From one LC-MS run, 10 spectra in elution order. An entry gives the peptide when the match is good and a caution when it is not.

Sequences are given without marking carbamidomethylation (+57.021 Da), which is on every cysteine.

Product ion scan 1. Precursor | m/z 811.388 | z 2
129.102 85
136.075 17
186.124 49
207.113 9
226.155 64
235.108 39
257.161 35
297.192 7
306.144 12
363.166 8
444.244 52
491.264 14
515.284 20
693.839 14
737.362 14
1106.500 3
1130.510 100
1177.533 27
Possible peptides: none found

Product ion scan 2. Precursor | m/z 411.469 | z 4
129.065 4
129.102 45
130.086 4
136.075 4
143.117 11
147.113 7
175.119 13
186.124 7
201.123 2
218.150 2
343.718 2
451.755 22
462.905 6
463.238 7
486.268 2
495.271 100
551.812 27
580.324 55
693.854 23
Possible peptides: unknown

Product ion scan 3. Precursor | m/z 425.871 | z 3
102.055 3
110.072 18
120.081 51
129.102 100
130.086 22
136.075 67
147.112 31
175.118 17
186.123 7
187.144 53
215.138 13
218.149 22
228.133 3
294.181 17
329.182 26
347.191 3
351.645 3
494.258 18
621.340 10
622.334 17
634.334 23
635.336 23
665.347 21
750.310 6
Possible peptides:
- KFNDNYFEAK: fairly high, 90%
Organism: Pseudomonas putida
Residues whose order the peaks leave open: K1-Y6
Fragment annotation: 129.10 [y1-H2O] | 136.08 [immonium Y] | 120.08 [immonium F] | 147.11 [y1] | 329.18 [y3-H2O] | 218.15 [y2] | 130.09 [y1-NH3] | 494.26 [y4] | 347.19 [y3] | 102.06 [immonium E]

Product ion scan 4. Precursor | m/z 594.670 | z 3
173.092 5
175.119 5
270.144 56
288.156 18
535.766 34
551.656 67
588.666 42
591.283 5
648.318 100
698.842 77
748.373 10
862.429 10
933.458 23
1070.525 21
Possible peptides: no reliable match

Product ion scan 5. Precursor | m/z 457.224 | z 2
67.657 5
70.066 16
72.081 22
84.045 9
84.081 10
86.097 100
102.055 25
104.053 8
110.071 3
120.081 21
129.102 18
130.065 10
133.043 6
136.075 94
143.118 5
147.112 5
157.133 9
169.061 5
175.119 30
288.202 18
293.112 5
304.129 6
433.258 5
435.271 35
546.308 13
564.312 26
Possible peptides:
- EGYEFLR: medium, 80%
Fragment annotation: 86.10 [immonium L/I] | 136.08 [immonium Y] | 435.27 [y3] | 175.12 [y1] | 564.31 [y4] | 102.06 [a1] | 120.08 [immonium F] | 288.20 [y2] | 546.31 [y4-H2O] | 84.05 [immonium E-H2O] | 293.11 [internal-YE] | 169.06 [b2-H2O]

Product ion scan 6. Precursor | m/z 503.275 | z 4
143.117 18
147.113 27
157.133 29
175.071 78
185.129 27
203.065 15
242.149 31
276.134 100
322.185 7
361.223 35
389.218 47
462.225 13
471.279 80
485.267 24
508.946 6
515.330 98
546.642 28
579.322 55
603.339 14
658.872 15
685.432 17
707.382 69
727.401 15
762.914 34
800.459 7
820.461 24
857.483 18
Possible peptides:
- DSGIIAHLFDERNPAVKK: fairly high, 90%
Organism: Pseudomonas putida
Residues whose order the peaks leave open: D1-S2, G3-I4, L8-D10, E11-K17
Fragment annotation: 471.28 [y8^2] | 175.07 [a2] | 762.91 [y13^2] | 546.64 [y14^3] | 147.11 [y1] | 485.27 [y12^3] | 203.07 [b2] | 658.87 [y11^2] | 727.40 [y12^2] | 603.34 [y16^3] | 322.19 [internal-IAH] | 508.95 [y13^3]

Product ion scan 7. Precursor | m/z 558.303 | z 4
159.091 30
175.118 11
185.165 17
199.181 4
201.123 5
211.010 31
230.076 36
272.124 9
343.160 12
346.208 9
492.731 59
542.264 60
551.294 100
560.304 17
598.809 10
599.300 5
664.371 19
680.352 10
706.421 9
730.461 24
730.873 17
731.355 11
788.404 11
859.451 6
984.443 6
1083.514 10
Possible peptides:
- LFHRDGEEVILSGADFALLK: low, 60%
Fragment annotation: 542.26 [b9^2] | 492.73 [b8^2] | 1083.51 [b9] | 598.81 [b10^2] | 706.42 [y6] | 984.44 [b8]

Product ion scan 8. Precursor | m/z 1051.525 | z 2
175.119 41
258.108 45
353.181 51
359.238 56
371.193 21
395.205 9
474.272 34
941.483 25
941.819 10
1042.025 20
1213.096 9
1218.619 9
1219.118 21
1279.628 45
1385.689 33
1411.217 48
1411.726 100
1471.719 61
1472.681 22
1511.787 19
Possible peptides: unknown

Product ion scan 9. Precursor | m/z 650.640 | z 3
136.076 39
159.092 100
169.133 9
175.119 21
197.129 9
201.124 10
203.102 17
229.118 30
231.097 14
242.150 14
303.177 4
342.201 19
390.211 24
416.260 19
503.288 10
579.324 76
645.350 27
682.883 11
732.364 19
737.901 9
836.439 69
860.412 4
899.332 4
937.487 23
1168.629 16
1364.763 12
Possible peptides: none found

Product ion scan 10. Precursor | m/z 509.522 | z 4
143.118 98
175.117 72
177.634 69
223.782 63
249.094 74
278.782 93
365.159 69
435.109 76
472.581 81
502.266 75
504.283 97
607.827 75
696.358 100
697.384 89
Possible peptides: no confident match

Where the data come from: In terms of species, the sample is from Pseudomonas putida KT2440. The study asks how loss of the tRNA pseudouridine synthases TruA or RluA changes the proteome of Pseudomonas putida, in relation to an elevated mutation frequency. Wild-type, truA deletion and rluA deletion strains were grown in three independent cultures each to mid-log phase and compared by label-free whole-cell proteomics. Sample details: strain: PaW85 (KT2440 isogenic); material: whole cells; genotype: wild type; medium: M9 glucose + casamino acids; time: mid-log phase. The protein sample was treated with trypsin for digestion. Instrument = LTQ Orbitrap XL.